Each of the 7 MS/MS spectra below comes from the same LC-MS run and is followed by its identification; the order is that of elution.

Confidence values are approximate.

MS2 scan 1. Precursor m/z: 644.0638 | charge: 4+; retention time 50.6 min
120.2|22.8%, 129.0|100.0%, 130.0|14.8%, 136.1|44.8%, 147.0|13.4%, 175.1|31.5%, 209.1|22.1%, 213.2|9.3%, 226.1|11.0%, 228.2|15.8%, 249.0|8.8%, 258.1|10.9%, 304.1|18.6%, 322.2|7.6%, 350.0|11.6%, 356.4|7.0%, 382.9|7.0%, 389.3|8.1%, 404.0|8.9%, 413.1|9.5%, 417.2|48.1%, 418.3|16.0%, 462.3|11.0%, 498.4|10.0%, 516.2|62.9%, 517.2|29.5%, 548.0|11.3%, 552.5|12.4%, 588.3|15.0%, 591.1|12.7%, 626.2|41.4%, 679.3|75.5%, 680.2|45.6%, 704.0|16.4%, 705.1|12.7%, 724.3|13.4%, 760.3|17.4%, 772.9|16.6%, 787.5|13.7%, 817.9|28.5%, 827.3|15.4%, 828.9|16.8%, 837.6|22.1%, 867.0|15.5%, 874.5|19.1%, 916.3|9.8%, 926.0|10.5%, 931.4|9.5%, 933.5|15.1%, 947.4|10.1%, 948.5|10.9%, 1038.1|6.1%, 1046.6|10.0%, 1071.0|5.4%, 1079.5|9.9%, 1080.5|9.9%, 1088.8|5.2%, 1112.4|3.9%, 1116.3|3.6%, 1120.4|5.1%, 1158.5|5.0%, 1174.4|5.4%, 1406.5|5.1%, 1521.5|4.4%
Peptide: VKPQEHVIDQGDDGDNFYVIER
Match confidence: 0.99
Fragment matches:
120.2|22.8% = imm(F), 129.0|100.0% = unknown, 130.0|14.8% = unknown, 136.1|44.8% = imm(Y), 147.0|13.4% = unknown, 175.1|31.5% = y1+, 209.1|22.1% = y3++, 213.2|9.3% = unknown, 226.1|11.0% = unknown, 228.2|15.8% = b2+, 249.0|8.8% = unknown, 258.1|10.9% = unknown, 304.1|18.6% = y2+, 322.2|7.6% = unknown, 350.0|11.6% = unknown, 356.4|7.0% = unknown, 382.9|7.0% = unknown, 389.3|8.1% = unknown, 404.0|8.9% = unknown, 413.1|9.5% = unknown, 417.2|48.1% = y3+, 418.3|16.0% = y3+ iso1, 462.3|11.0% = unknown, 498.4|10.0% = unknown, 516.2|62.9% = y4+, 517.2|29.5% = unknown, 548.0|11.3% = unknown, 552.5|12.4% = unknown, 588.3|15.0% = b10++, 591.1|12.7% = unknown, 626.2|41.4% = unknown, 679.3|75.5% = y5+, 680.2|45.6% = unknown, 704.0|16.4% = unknown, 705.1|12.7% = unknown, 724.3|13.4% = unknown, 760.3|17.4% = b14++, 772.9|16.6% = unknown, 787.5|13.7% = unknown, 817.9|28.5% = b15++, 827.3|15.4% = unknown, 828.9|16.8% = unknown, 837.6|22.1% = unknown, 867.0|15.5% = unknown, 874.5|19.1% = b16++, 916.3|9.8% = unknown, 926.0|10.5% = unknown, 931.4|9.5% = b8+, 933.5|15.1% = unknown, 947.4|10.1% = unknown, 948.5|10.9% = unknown, 1038.1|6.1% = unknown, 1046.6|10.0% = b9+, 1071.0|5.4% = unknown, 1079.5|9.9% = b19++, 1080.5|9.9% = unknown, 1088.8|5.2% = unknown, 1112.4|3.9% = y9+, 1116.3|3.6% = unknown, 1120.4|5.1% = unknown, 1158.5|5.0% = unknown, 1174.4|5.4% = b10+, 1406.5|5.1% = unknown, 1521.5|4.4% = unknown

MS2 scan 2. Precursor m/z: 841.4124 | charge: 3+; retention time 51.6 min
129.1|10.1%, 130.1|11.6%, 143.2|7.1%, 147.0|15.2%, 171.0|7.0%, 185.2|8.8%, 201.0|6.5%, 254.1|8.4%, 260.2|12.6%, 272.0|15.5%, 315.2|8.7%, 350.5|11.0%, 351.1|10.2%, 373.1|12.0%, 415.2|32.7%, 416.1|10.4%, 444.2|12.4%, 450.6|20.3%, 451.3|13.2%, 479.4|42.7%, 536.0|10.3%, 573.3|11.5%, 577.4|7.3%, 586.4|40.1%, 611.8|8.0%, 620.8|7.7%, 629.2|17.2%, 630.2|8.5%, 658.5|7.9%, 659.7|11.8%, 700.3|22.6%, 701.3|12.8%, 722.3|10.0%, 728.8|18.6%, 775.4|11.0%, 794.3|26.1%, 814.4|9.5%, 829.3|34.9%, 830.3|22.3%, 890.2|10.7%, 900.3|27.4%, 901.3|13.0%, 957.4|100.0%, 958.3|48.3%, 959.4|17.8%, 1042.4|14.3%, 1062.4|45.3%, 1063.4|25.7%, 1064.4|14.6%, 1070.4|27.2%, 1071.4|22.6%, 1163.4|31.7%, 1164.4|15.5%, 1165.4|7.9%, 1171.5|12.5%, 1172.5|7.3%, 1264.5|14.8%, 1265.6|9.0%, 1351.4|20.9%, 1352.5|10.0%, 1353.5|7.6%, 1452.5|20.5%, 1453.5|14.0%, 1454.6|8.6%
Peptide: RATAASAAEAGITSTTGDDSDEALLK
Match confidence: 0.99
Fragment matches:
129.1|10.1% = unknown, 130.1|11.6% = unknown, 143.2|7.1% = unknown, 147.0|15.2% = y1+, 171.0|7.0% = unknown, 185.2|8.8% = unknown, 201.0|6.5% = b4++, 254.1|8.4% = unknown, 260.2|12.6% = y2+, 272.0|15.5% = unknown, 315.2|8.7% = b7++, 350.5|11.0% = b8++, 351.1|10.2% = unknown, 373.1|12.0% = y3+, 415.2|32.7% = b9++, 416.1|10.4% = unknown, 444.2|12.4% = y4+, 450.6|20.3% = b10++, 451.3|13.2% = unknown, 479.4|42.7% = b11++, 536.0|10.3% = b12++, 573.3|11.5% = y5+, 577.4|7.3% = b13-H2O++, 586.4|40.1% = b13++, 611.8|8.0% = unknown, 620.8|7.7% = b14-H2O++, 629.2|17.2% = b7+, 630.2|8.5% = b7+ iso1, 658.5|7.9% = unknown, 659.7|11.8% = unknown, 700.3|22.6% = b8+, 701.3|12.8% = b8+ iso1, 722.3|10.0% = b16-NH3++ or b16-H2O++, 728.8|18.6% = unknown, 775.4|11.0% = y7+, 794.3|26.1% = unknown, 814.4|9.5% = unknown, 829.3|34.9% = b9+, 830.3|22.3% = b9+ iso1, 890.2|10.7% = y8+, 900.3|27.4% = b10+, 901.3|13.0% = b10+ iso1, 957.4|100.0% = b11+, 958.3|48.3% = b11+ iso1, 959.4|17.8% = unknown, 1042.4|14.3% = unknown, 1062.4|45.3% = y10+, 1063.4|25.7% = y10+ iso1, 1064.4|14.6% = unknown, 1070.4|27.2% = b12+, 1071.4|22.6% = b12+ iso1, 1163.4|31.7% = y11+, 1164.4|15.5% = y11+ iso1, 1165.4|7.9% = unknown, 1171.5|12.5% = b13+, 1172.5|7.3% = b13+ iso1, 1264.5|14.8% = y12+, 1265.6|9.0% = y12+ iso1, 1351.4|20.9% = y13+, 1352.5|10.0% = y13+ iso1, 1353.5|7.6% = unknown, 1452.5|20.5% = y14+, 1453.5|14.0% = y14+ iso1, 1454.6|8.6% = unknown

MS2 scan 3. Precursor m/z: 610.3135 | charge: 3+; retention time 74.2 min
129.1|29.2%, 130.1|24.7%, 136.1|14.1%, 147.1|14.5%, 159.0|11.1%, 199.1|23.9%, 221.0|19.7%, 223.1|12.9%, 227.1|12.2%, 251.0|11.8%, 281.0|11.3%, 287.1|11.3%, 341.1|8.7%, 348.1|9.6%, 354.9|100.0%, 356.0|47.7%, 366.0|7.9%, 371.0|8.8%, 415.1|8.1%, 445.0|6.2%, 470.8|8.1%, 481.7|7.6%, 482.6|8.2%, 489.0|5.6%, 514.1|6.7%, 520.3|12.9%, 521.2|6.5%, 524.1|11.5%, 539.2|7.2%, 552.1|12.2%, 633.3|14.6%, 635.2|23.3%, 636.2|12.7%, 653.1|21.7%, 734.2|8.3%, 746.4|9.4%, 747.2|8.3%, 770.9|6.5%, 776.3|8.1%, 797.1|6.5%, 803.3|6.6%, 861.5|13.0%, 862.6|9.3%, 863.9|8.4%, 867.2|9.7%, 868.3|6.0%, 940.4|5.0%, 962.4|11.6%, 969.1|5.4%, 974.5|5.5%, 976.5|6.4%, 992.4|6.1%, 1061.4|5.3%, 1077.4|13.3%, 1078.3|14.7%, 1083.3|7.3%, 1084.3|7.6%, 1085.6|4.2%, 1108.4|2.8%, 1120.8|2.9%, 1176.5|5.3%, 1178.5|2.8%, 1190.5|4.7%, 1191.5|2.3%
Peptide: HLDWTVDTDLLNKMK
Match confidence: 0.99
Fragment matches:
129.1|29.2% = unknown, 130.1|24.7% = unknown, 136.1|14.1% = unknown, 147.1|14.5% = y1+, 159.0|11.1% = imm(W), 199.1|23.9% = unknown, 221.0|19.7% = unknown, 223.1|12.9% = a2+, 227.1|12.2% = unknown, 251.0|11.8% = b2+, 281.0|11.3% = unknown, 287.1|11.3% = unknown, 341.1|8.7% = unknown, 348.1|9.6% = b3-H2O+, 354.9|100.0% = unknown, 356.0|47.7% = unknown, 366.0|7.9% = b3+, 371.0|8.8% = unknown, 415.1|8.1% = unknown, 445.0|6.2% = unknown, 470.8|8.1% = unknown, 481.7|7.6% = y8++, 482.6|8.2% = unknown, 489.0|5.6% = unknown, 514.1|6.7% = unknown, 520.3|12.9% = y4+, 521.2|6.5% = unknown, 524.1|11.5% = a4+, 539.2|7.2% = y9++, 552.1|12.2% = b4+, 633.3|14.6% = y5+, 635.2|23.3% = b5-H2O+, 636.2|12.7% = b5-H2O+ iso1, 653.1|21.7% = b5+, 734.2|8.3% = b6-H2O+, 746.4|9.4% = y6+, 747.2|8.3% = unknown, 770.9|6.5% = unknown, 776.3|8.1% = b13++, 797.1|6.5% = unknown, 803.3|6.6% = unknown, 861.5|13.0% = y7+, 862.6|9.3% = y7+ iso1, 863.9|8.4% = unknown, 867.2|9.7% = b7+, 868.3|6.0% = b7+ iso1, 940.4|5.0% = unknown, 962.4|11.6% = y8+, 969.1|5.4% = unknown, 974.5|5.5% = unknown, 976.5|6.4% = unknown, 992.4|6.1% = unknown, 1061.4|5.3% = unknown, 1077.4|13.3% = y9+, 1078.3|14.7% = unknown, 1083.3|7.3% = b9+, 1084.3|7.6% = unknown, 1085.6|4.2% = unknown, 1108.4|2.8% = unknown, 1120.8|2.9% = unknown, 1176.5|5.3% = y10+, 1178.5|2.8% = b10-H2O+, 1190.5|4.7% = unknown, 1191.5|2.3% = unknown

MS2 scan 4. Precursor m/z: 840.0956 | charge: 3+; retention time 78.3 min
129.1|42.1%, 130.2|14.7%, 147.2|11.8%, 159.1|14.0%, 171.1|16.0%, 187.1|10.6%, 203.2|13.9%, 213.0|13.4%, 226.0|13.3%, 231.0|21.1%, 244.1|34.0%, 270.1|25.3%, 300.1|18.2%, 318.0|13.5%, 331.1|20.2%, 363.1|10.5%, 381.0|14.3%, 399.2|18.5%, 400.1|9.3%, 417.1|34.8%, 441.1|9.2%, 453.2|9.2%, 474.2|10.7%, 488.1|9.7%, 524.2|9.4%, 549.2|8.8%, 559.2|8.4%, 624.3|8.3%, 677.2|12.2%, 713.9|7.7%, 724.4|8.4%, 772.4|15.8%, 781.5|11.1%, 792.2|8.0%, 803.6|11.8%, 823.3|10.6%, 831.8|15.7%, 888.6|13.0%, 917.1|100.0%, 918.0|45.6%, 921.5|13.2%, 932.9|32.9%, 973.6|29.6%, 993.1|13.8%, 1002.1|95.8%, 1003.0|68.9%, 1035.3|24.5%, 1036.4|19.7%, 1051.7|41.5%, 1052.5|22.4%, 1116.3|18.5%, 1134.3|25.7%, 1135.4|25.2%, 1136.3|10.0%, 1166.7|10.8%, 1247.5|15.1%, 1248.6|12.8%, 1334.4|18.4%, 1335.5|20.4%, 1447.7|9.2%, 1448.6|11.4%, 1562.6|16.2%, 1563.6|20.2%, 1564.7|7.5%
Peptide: VSTEVGIGNVDLSIVDKDQSMSPK
Match confidence: 0.99
Fragment matches:
129.1|42.1% = y1-H2O+, 130.2|14.7% = unknown, 147.2|11.8% = y1+, 159.1|14.0% = unknown, 171.1|16.0% = unknown, 187.1|10.6% = b2+, 203.2|13.9% = unknown, 213.0|13.4% = unknown, 226.0|13.3% = y2-H2O+, 231.0|21.1% = unknown, 244.1|34.0% = y2+, 270.1|25.3% = b3-H2O+, 300.1|18.2% = unknown, 318.0|13.5% = unknown, 331.1|20.2% = y3+, 363.1|10.5% = unknown, 381.0|14.3% = unknown, 399.2|18.5% = b4-H2O+, 400.1|9.3% = unknown, 417.1|34.8% = b4+, 441.1|9.2% = unknown, 453.2|9.2% = unknown, 474.2|10.7% = unknown, 488.1|9.7% = a5+, 524.2|9.4% = unknown, 549.2|8.8% = y5+, 559.2|8.4% = unknown, 624.3|8.3% = y11++, 677.2|12.2% = y6+, 713.9|7.7% = unknown, 724.4|8.4% = y13++, 772.4|15.8% = unknown, 781.5|11.1% = y14++, 792.2|8.0% = y7+, 803.6|11.8% = unknown, 823.3|10.6% = unknown, 831.8|15.7% = y15++, 888.6|13.0% = y16++, 917.1|100.0% = y17++, 918.0|45.6% = unknown, 921.5|13.2% = b18++, 932.9|32.9% = unknown, 973.6|29.6% = y18++, 993.1|13.8% = y19-H2O++, 1002.1|95.8% = y19++, 1003.0|68.9% = unknown, 1035.3|24.5% = y9+, 1036.4|19.7% = y9+ iso1, 1051.7|41.5% = y20++, 1052.5|22.4% = unknown, 1116.3|18.5% = y21++ or y10-H2O+, 1134.3|25.7% = y10+, 1135.4|25.2% = unknown, 1136.3|10.0% = unknown, 1166.7|10.8% = y22++, 1247.5|15.1% = y11+, 1248.6|12.8% = y11+ iso1, 1334.4|18.4% = y12+, 1335.5|20.4% = unknown, 1447.7|9.2% = y13+, 1448.6|11.4% = unknown, 1562.6|16.2% = y14+, 1563.6|20.2% = unknown, 1564.7|7.5% = unknown

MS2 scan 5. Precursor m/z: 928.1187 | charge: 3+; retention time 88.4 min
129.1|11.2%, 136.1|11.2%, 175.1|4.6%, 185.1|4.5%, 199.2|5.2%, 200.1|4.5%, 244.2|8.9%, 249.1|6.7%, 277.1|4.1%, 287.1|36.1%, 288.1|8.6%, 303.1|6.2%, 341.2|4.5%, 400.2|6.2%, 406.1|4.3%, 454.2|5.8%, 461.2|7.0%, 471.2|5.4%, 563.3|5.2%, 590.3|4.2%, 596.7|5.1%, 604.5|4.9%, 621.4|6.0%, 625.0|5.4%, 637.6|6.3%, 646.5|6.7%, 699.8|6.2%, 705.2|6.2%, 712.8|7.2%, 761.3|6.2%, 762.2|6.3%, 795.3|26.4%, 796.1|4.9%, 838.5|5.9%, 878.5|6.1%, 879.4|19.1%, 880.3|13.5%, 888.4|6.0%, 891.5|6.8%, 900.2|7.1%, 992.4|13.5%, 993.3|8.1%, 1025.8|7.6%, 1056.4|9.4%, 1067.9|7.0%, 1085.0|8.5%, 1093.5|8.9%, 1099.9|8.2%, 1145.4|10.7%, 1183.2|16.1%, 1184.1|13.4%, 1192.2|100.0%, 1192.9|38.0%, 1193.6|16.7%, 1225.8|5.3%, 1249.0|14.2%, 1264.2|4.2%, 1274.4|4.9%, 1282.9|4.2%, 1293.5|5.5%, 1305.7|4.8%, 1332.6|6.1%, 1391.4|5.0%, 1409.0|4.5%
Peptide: [Acetyl]-MLLPSSGPHGPSEEETVLSMAETGRK
Match confidence: 0.90
Fragment matches:
129.1|11.2% = y1-H2O+, 136.1|11.2% = unknown, 175.1|4.6% = unknown, 185.1|4.5% = unknown, 199.2|5.2% = unknown, 200.1|4.5% = unknown, 244.2|8.9% = unknown, 249.1|6.7% = unknown, 277.1|4.1% = unknown, 287.1|36.1% = b2+, 288.1|8.6% = unknown, 303.1|6.2% = y2+, 341.2|4.5% = unknown, 400.2|6.2% = b3+, 406.1|4.3% = unknown, 454.2|5.8% = unknown, 461.2|7.0% = y4+, 471.2|5.4% = unknown, 563.3|5.2% = unknown, 590.3|4.2% = y5+, 596.7|5.1% = unknown, 604.5|4.9% = unknown, 621.4|6.0% = unknown, 625.0|5.4% = unknown, 637.6|6.3% = unknown, 646.5|6.7% = unknown, 699.8|6.2% = unknown, 705.2|6.2% = unknown, 712.8|7.2% = unknown, 761.3|6.2% = unknown, 762.2|6.3% = unknown, 795.3|26.4% = y23+++, 796.1|4.9% = unknown, 838.5|5.9% = unknown, 878.5|6.1% = unknown, 879.4|19.1% = y8+, 880.3|13.5% = y8+ iso1, 888.4|6.0% = unknown, 891.5|6.8% = unknown, 900.2|7.1% = unknown, 992.4|13.5% = y9+, 993.3|8.1% = y9+ iso1, 1025.8|7.6% = unknown, 1056.4|9.4% = y20++, 1067.9|7.0% = unknown, 1085.0|8.5% = unknown, 1093.5|8.9% = unknown, 1099.9|8.2% = y21++, 1145.4|10.7% = unknown, 1183.2|16.1% = y23-H2O++, 1184.1|13.4% = unknown, 1192.2|100.0% = y23++, 1192.9|38.0% = y11+, 1193.6|16.7% = unknown, 1225.8|5.3% = unknown, 1249.0|14.2% = y24++, 1264.2|4.2% = unknown, 1274.4|4.9% = unknown, 1282.9|4.2% = unknown, 1293.5|5.5% = unknown, 1305.7|4.8% = unknown, 1332.6|6.1% = b13+, 1391.4|5.0% = unknown, 1409.0|4.5% = unknown

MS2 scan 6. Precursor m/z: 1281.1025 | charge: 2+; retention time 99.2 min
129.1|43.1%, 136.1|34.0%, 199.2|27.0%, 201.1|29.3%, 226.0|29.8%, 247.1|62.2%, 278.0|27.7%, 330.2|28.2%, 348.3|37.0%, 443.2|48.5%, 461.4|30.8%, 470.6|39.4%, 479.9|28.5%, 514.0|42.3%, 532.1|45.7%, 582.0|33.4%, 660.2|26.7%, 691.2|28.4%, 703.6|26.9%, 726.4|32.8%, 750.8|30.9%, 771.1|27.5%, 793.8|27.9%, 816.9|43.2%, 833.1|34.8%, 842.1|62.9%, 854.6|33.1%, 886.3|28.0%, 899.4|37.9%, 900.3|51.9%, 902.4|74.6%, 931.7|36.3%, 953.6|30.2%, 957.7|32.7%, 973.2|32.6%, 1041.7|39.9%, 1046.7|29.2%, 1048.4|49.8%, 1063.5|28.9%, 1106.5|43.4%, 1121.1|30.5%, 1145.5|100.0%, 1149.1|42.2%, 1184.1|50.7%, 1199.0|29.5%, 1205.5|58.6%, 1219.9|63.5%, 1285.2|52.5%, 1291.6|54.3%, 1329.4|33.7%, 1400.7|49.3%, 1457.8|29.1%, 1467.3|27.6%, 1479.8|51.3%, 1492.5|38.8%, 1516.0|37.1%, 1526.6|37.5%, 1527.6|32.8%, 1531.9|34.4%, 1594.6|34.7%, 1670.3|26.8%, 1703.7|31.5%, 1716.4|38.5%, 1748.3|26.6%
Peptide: MDITAKELQDEKETAFEFLSSE
Match confidence: 0.85
Fragment matches:
129.1|43.1% = unknown, 136.1|34.0% = unknown, 199.2|27.0% = unknown, 201.1|29.3% = unknown, 226.0|29.8% = unknown, 247.1|62.2% = b2+, 278.0|27.7% = unknown, 330.2|28.2% = unknown, 348.3|37.0% = unknown, 443.2|48.5% = b4-H2O+, 461.4|30.8% = unknown, 470.6|39.4% = unknown, 479.9|28.5% = unknown, 514.0|42.3% = unknown, 532.1|45.7% = b5+, 582.0|33.4% = y5+, 660.2|26.7% = b6+, 691.2|28.4% = unknown, 703.6|26.9% = unknown, 726.4|32.8% = unknown, 750.8|30.9% = unknown, 771.1|27.5% = b7-H2O+, 793.8|27.9% = unknown, 816.9|43.2% = b14++, 833.1|34.8% = unknown, 842.1|62.9% = unknown, 854.6|33.1% = unknown, 886.3|28.0% = unknown, 899.4|37.9% = unknown, 900.3|51.9% = unknown, 902.4|74.6% = b8+, 931.7|36.3% = unknown, 953.6|30.2% = unknown, 957.7|32.7% = unknown, 973.2|32.6% = unknown, 1041.7|39.9% = unknown, 1046.7|29.2% = unknown, 1048.4|49.8% = unknown, 1063.5|28.9% = unknown, 1106.5|43.4% = unknown, 1121.1|30.5% = unknown, 1145.5|100.0% = b10+, 1149.1|42.2% = unknown, 1184.1|50.7% = unknown, 1199.0|29.5% = unknown, 1205.5|58.6% = unknown, 1219.9|63.5% = unknown, 1285.2|52.5% = unknown, 1291.6|54.3% = unknown, 1329.4|33.7% = unknown, 1400.7|49.3% = unknown, 1457.8|29.1% = unknown, 1467.3|27.6% = unknown, 1479.8|51.3% = unknown, 1492.5|38.8% = unknown, 1516.0|37.1% = unknown, 1526.6|37.5% = unknown, 1527.6|32.8% = unknown, 1531.9|34.4% = unknown, 1594.6|34.7% = unknown, 1670.3|26.8% = unknown, 1703.7|31.5% = b15+, 1716.4|38.5% = unknown, 1748.3|26.6% = unknown

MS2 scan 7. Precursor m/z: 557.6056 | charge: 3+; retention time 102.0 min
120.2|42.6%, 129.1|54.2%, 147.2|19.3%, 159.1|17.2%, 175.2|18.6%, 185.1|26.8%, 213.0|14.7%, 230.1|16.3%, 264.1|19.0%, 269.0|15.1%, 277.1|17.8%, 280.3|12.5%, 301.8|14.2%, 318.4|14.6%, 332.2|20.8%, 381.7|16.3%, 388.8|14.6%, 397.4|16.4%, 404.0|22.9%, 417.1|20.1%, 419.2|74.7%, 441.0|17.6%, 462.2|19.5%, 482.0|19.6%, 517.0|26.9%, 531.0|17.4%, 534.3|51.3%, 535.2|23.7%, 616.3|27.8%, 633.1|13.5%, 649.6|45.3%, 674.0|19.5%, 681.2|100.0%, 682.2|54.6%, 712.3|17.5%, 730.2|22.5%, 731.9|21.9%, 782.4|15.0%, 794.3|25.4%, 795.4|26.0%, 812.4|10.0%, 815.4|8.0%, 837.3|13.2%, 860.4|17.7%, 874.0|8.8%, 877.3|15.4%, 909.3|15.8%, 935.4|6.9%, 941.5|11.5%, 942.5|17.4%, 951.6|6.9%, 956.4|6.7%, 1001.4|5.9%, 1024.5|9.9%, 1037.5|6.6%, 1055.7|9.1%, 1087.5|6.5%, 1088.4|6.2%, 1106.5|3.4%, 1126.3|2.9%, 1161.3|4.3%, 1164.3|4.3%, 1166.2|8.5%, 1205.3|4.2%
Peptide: SSNDLVNFLFDSGQK
Match confidence: 0.99
Fragment matches:
120.2|42.6% = imm(F), 129.1|54.2% = y1-H2O+, 147.2|19.3% = y1+, 159.1|17.2% = unknown, 175.2|18.6% = b2+, 185.1|26.8% = unknown, 213.0|14.7% = unknown, 230.1|16.3% = unknown, 264.1|19.0% = unknown, 269.0|15.1% = unknown, 277.1|17.8% = unknown, 280.3|12.5% = unknown, 301.8|14.2% = unknown, 318.4|14.6% = unknown, 332.2|20.8% = y3+, 381.7|16.3% = unknown, 388.8|14.6% = y7-H2O++, 397.4|16.4% = unknown, 404.0|22.9% = b4+, 417.1|20.1% = unknown, 419.2|74.7% = y4+, 441.0|17.6% = unknown, 462.2|19.5% = unknown, 482.0|19.6% = unknown, 517.0|26.9% = unknown, 531.0|17.4% = unknown, 534.3|51.3% = y5+, 535.2|23.7% = y5+ iso1, 616.3|27.8% = b6+, 633.1|13.5% = unknown, 649.6|45.3% = unknown, 674.0|19.5% = unknown, 681.2|100.0% = y6+, 682.2|54.6% = y6+ iso1, 712.3|17.5% = unknown, 730.2|22.5% = b7+, 731.9|21.9% = unknown, 782.4|15.0% = unknown, 794.3|25.4% = y7+, 795.4|26.0% = unknown, 812.4|10.0% = unknown, 815.4|8.0% = unknown, 837.3|13.2% = unknown, 860.4|17.7% = unknown, 874.0|8.8% = unknown, 877.3|15.4% = b8+, 909.3|15.8% = unknown, 935.4|6.9% = unknown, 941.5|11.5% = y8+, 942.5|17.4% = unknown, 951.6|6.9% = unknown, 956.4|6.7% = unknown, 1001.4|5.9% = unknown, 1024.5|9.9% = unknown, 1037.5|6.6% = y9-H2O+, 1055.7|9.1% = unknown, 1087.5|6.5% = unknown, 1088.4|6.2% = unknown, 1106.5|3.4% = unknown, 1126.3|2.9% = unknown, 1161.3|4.3% = unknown, 1164.3|4.3% = unknown, 1166.2|8.5% = unknown, 1205.3|4.2% = unknown

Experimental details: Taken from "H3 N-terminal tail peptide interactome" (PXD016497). Source species: Xenopus laevis. Recorded for this sample: material: egg extract; extract: biotinylated H3.3 N-terminal tail peptide pull-down, streptavidin beads. Proteins were subjected to digestion with trypsin. Which instrument and fragmentation? Orbitrap Fusion and HCD. The fragment scans are low resolution (about ±0.5 m/z).